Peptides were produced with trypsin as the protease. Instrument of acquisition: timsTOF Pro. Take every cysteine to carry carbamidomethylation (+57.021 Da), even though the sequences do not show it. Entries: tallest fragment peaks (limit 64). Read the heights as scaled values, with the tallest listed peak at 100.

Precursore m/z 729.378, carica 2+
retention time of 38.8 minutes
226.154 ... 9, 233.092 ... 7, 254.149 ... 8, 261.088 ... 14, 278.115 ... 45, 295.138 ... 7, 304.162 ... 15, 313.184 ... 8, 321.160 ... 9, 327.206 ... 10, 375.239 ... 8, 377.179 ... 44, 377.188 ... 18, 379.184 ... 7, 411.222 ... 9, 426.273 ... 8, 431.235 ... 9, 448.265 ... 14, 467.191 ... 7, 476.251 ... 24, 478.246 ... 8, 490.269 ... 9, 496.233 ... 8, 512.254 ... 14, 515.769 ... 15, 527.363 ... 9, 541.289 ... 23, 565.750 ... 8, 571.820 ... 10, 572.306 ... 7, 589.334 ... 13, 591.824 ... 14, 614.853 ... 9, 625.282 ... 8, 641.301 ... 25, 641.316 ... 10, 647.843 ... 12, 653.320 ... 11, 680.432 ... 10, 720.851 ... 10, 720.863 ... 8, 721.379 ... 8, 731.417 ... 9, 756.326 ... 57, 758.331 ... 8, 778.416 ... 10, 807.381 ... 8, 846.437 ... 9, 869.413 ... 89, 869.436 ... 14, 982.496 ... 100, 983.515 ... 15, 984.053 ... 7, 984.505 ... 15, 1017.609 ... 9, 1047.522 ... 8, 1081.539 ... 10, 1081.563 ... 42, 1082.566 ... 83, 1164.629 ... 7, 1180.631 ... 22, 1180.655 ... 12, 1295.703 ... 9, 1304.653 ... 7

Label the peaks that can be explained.
y2 +ER (304.162), y4 +AH (512.254), y5 +E (641.301), y6 +D (756.326), y7 +I (869.413), y8 +I (982.496), y9 +V (1081.563), y9^2 (541.289), y10 +V (1180.631), y11^2 +N (647.843), b2 +YN (278.115), b3 +V (377.179), b4 +V (476.251), b5 +I (589.334), b2-NH3 (261.088), b5-NH3 (572.306), parent-NH3^2 (720.863), NVVI internal (426.273), EAHE internal (467.191)

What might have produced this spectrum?
YNVVIIDEAHER
Probability: 0.99

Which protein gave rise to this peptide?
RNA helicase (EDS130_LOCUS21565, A0A814R8X5, Adineta ricciae), residues 176 to 187 (other genes whose proteins hold it: 7).